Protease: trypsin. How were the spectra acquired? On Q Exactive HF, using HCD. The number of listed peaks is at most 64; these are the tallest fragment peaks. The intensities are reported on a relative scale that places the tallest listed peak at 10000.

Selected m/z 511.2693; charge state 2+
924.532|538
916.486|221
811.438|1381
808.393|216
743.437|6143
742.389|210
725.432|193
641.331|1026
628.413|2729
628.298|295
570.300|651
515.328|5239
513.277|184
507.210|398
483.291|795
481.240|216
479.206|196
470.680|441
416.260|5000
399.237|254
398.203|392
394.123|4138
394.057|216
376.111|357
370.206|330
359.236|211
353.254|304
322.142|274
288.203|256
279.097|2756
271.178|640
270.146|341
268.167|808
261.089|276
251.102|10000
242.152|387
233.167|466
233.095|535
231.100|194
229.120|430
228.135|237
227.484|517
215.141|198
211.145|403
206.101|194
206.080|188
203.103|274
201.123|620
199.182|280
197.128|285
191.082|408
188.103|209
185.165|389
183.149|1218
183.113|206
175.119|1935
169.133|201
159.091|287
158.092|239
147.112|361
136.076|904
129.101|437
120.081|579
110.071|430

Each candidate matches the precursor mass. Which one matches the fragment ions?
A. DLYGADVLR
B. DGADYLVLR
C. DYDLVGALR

Option C. Matched b and y ions by option: 3 for A, 2 for B and 10 for C.

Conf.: very strong
Interpreted peaks:
136.08	Imm-Y
158.09	y1-17
175.12	y1
228.14	int VGA
251.10	a2
261.09	b2-18
271.18	y2-17
279.10	b2
288.20	y2
359.24	y3
376.11	b3-18
394.12	b3
399.24	y4-17
416.26	y4
507.21	b4
515.33	y5
628.41	y6
725.43	y7-18
743.44	y7